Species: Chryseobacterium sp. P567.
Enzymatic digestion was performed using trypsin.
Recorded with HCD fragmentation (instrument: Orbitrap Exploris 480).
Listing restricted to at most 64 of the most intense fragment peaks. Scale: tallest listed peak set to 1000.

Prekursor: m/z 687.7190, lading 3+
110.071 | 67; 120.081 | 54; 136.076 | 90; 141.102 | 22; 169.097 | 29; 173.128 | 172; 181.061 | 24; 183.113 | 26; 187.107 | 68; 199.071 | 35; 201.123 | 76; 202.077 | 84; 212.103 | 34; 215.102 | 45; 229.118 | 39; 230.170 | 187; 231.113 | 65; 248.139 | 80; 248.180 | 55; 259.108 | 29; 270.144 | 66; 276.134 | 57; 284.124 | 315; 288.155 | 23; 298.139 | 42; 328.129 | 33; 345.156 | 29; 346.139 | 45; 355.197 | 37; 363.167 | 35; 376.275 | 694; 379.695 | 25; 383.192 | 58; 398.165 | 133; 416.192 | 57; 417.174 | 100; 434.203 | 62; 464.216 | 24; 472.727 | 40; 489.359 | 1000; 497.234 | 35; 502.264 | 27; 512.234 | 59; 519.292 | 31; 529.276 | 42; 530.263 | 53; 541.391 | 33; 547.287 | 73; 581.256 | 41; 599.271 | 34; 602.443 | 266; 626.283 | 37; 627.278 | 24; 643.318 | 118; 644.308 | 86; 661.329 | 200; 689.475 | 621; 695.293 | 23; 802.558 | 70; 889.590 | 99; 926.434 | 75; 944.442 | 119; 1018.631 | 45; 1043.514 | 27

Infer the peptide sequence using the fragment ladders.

Precursor m/z = 687.7190, charge = 3+, neutral mass = 2060.135 Da.

Beginning at water plus a proton (19.018), read the y ions from the C-terminus:
y1 376.275: +357.257 = K(+229.16)
y2 489.359: +113.084 = L/I
y3 602.443: +113.084 = L/I
y4 689.475: +87.032 = S
y5 802.558: +113.083 = L/I
y6 889.590: +87.032 = S
y7 1018.631: +129.041 = E
Beyond the last y ion, up to the whole peptide (MH+): 1042.51 = unidentified residues

Stepping through the b ions from the N-terminus, beginning from a proton (1.007):
b2 276.134: +275.127 = a gap, perhaps F + Q
b3 363.167: +87.033 = S
b4 434.203: +71.036 = A
b5 547.287: +113.084 = L/I
b6 661.329: +114.042 = N
b? 944.442: +283.113 = a gap, perhaps P + W
b? 1043.514: +99.072 = V

Partial sequence: <275.127>SALN<283.113>VESLSLLK(+229.16). I and L are not distinguished.

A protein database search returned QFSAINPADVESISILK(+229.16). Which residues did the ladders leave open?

275.127: QF, 275.127 by calculation
283.113: PAD, 283.117 by calculation
Its calculated mass is 2060.136 Da, and the precursor gives 2060.135.

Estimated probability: 0.99
Peak annotations: 376.275: y1 | 489.359: y2 | 602.443: y3 | 689.475: y4 | 802.558: y5 | 889.590: y6 | 1018.631: y7 | 276.134: b2 | 363.167: b3 | 434.203: b4 | 547.287: b5 | 661.329: b6 | 944.442: b9 | 1043.514: b10 | 259.108: b2-NH3 | 345.156: b3-H2O | 346.139: b3-NH3 | 416.192: b4-H2O | 417.174: b4-NH3 | 529.276: b5-H2O | 530.263: b5-NH3 | 643.318: b6-H2O | 644.308: b6-NH3 | 926.434: b9-H2O | 248.139: a2 | 519.292: a5 | 141.102: int PA-CO | 169.097: int PA | 173.128: int SI-CO | 183.113: int SI-H2O | 187.107: int DV-CO | 201.123: int SI | 212.103: int NP | 215.102: int DV | 229.118: int VE | 270.144: int SIS-H2O | 284.124: int PAD | 288.155: int SIS | 383.192: int PADV | 398.165: int NPAD | 512.234: int PADVE | 599.271: int PADVES | 120.081: F immonium | 230.170: intact tag